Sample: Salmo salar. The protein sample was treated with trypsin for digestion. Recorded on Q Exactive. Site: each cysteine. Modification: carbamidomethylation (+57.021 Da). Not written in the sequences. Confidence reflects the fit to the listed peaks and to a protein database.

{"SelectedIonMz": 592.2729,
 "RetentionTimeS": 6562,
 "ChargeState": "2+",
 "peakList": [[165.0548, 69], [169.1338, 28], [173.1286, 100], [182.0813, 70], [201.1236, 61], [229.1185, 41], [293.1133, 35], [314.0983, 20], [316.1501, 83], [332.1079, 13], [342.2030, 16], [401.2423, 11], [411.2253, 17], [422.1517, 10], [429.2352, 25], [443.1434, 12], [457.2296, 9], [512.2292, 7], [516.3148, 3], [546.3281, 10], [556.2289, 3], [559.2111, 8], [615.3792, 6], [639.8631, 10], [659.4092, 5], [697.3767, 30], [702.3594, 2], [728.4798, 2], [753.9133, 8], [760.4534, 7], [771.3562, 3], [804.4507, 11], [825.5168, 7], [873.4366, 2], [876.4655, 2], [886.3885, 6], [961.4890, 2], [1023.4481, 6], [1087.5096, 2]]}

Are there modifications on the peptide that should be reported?
No modifications to list.

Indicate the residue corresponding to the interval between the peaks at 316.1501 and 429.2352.
The observed gap, 113.0851, agrees with the residue mass of leucine or isoleucine (L/I), 113.0841.

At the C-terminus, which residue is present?
Y, tyrosine.

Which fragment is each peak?
173.1286 a2; 182.0813 y1; 201.1236 b2; 229.1185 internal-ID; 293.1133 y2-H2O; 314.0983 internal-DDT-H2O; 316.1501 b3; 332.1079 internal-DDT; 342.2030 internal-IDL; 401.2423 a4; 411.2253 b4-H2O; 429.2352 b4; 457.2296 internal-DLLD

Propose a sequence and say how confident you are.
SIDLLDDTEY
Estimated confidence: near certain, 99%

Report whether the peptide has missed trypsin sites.
None.

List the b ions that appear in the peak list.
b2, b3 and b4.

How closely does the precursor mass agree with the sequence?
Referenced to the computed m/z of 592.2719, the error is +1.7 ppm.